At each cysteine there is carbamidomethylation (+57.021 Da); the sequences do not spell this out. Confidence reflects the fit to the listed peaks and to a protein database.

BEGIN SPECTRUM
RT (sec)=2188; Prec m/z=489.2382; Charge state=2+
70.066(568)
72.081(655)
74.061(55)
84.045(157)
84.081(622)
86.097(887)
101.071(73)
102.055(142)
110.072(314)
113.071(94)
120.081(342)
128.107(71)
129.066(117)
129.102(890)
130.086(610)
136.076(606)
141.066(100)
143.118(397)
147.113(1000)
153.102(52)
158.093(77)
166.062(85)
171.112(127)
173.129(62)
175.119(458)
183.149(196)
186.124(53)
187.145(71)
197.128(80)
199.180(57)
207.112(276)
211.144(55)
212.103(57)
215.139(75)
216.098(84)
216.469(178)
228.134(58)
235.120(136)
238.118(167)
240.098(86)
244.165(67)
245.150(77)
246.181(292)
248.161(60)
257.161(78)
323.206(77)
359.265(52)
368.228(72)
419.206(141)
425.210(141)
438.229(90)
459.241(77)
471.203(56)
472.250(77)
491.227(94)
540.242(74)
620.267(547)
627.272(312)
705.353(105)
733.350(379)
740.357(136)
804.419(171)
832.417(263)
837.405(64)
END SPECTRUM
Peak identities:
86.097: Imm-L/I
136.076: Imm-Y
70.066: Imm-P
175.119: y(1)
627.272: y(5)
238.118: b(3)
84.045: b(1)
425.210: y(3)
419.206: y(7)²⁺
740.357: y(6)
141.066: b(2)
113.071: a(2)
438.229: b(5)
158.093: y(1)-NH3
540.242: y(4)
837.405: y(7)
Peptide: (+26.02)-GGPLSDSYR, 0.85
Calculated monoisotopic mass: 976.4614 Da | Bond coverage: 7 of 8 | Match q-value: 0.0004 | Neutral mass: 976.462 Da

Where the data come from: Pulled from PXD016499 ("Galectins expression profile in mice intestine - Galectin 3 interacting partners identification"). The sample comes from Mus musculus. Jejunum enterocyte lysates (Triton X-100/NP40); lactose-agarose pull-down with on-bead trypsin/LysC digestion, or Gal3-His Ni-NTA pull-down, SDS-PAGE band, in-gel digestion, StageTip desalting; nanoLC-MS/MS on Q Exactive HF-X or Orbitrap Fusion. Digestion: trypsin. Fragment ions were generated by HCD.